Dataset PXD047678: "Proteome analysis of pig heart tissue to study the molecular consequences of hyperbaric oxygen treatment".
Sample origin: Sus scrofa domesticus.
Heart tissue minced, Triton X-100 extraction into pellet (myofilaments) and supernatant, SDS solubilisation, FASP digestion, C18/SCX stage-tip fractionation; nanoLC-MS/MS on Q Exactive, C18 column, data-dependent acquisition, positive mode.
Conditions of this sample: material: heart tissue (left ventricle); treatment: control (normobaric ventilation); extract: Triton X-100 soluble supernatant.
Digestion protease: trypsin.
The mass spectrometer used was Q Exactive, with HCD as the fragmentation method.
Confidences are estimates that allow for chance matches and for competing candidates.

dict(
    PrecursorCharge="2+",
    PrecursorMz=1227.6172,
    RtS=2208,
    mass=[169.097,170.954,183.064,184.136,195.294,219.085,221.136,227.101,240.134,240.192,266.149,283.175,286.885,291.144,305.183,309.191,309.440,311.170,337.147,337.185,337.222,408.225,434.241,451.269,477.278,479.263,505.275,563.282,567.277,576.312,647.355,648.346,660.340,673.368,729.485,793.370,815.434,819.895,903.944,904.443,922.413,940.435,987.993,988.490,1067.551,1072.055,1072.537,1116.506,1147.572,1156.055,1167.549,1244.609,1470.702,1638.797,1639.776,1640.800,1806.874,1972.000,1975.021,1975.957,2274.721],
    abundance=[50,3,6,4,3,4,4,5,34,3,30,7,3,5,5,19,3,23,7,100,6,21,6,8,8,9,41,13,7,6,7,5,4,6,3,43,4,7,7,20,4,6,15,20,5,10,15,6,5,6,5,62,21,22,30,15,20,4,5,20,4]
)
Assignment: AAPAPAPAPAPAPEPPKEPEFDASK as its M+1 isotope
Est. probability: 0.98
Mods: none
Elemental formula: C112H169N27O35
Theoretical neutral mass: 2452.2274 Da
Explained intensity: 68%
Bond coverage: 14 of 24
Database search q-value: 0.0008
Residues whose order the peaks leave open: A1-P3, P9-A10, P11-A12, P13-E14, P16-K17, P19-E20, F21-D22, A23-K25
Fragment ions:
- 337.185: int. APAP
- 1244.609: y11
- 793.370: y7
- 505.275: int. PAPAPA
- 240.134: b3
- 266.149: int. PAP
- 311.170: b4
- 1638.797: y15
- 408.225: b5
- 1470.702: y13
- 988.490: y19 2+ 13C
- 1806.874: y17
- 904.443: y17 2+ 13C
- 987.993: y19 2+
- 563.282: int. PAPAPE
- 1072.055: y21 2+
- 479.263: b6
- 451.269: a6
- 567.277: y5
- 903.944: y17 2+
- 647.355: b8
- 283.175: a4
- 819.895: y15 2+
- 434.241: int. PAPAP
- 576.312: b7
- 1147.572: y10
- 305.183: y3
- 922.413: y8
- 815.434: b10